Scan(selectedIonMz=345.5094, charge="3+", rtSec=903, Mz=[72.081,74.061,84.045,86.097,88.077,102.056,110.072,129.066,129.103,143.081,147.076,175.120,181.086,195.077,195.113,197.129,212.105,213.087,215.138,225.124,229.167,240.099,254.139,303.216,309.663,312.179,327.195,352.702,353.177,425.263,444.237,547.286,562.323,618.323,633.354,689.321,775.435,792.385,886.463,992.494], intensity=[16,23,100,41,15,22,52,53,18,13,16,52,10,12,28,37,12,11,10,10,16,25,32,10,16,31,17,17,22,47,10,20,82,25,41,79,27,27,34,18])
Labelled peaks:
ion	m/z
y1 +R	175.120
y2 +K	303.216
y4 +DE	547.286
y5 +A	618.323
y5++	309.663
y6++ +S	353.177
y7 +S	792.385
y8-H2O++	444.237
b2-H2O	225.124
a1	102.056
a2	215.138
imm E-H2O	84.045
imm L/I	86.097
Hits: {"ELSSADEKR": "99%"}
Error: +2.3 ppm
Matched intensity: 32%
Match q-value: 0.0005
Protein: Regulator of nonsense transcripts 1 (UPF1, Q92900)
Protein positions: 597-605
Protein's organism: Homo sapiens
Order not shown by the fragments: E1-L2, D6-E7

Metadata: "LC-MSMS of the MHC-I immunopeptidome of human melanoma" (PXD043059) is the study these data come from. The specimen is from Homo sapiens. No protease was added before measurement. These spectra were measured on orbitrap.